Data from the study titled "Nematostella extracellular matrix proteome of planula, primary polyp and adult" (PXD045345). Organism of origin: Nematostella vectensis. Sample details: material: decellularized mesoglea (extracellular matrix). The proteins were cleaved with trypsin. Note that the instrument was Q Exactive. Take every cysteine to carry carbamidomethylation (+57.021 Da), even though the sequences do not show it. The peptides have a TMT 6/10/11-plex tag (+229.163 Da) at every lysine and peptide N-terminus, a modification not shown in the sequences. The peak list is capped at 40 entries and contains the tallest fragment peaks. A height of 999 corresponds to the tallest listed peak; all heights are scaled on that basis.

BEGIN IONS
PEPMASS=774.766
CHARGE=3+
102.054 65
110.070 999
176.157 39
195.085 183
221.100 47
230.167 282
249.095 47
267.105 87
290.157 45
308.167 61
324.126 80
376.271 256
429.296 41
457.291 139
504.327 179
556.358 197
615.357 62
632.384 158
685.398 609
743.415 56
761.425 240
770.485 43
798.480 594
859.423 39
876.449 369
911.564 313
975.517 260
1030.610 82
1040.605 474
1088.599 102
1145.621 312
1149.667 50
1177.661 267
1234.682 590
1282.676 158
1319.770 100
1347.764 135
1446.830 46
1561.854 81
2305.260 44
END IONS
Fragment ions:
110.07 → imm H
685.40 → b4
798.48 → b5
1234.68 → b9
1040.61 → b7
876.45 → y5
911.56 → b6
1145.62 → y8
230.17 → whole tag
1177.66 → b8
975.52 → y6
376.27 → y1
761.43 → y4
556.36 → b3
195.09 → int. HG
504.33 → y2
1282.68 → y9
632.38 → y3
457.29 → b2
1347.76 → b10
1088.60 → y7
1319.77 → a10
267.11 → int. EH
1561.85 → b12
324.13 → int. EHG
102.05 → imm E
615.36 → y3-NH3
308.17 → int. HGL
743.42 → y4-H2O
1149.67 → a8
249.10 → int. EH-H2O
1446.83 → b11
770.49 → a5
429.30 → a2
859.42 → y5-NH3
ID: NLVEIIEHGLVDEQQK
Chance of being right: 0.90
Modified residues: only the fixed ones; Theoretical neutral mass: 2321.2997 Da; Intensity explained: 97%; Bond coverage: 14 of 15; From protein: Splicing factor 3B subunit 1 (NEMVEDRAFT_v1g241911, A7S041); Position in protein: 706-721; Neutral mass: 2321.276 Da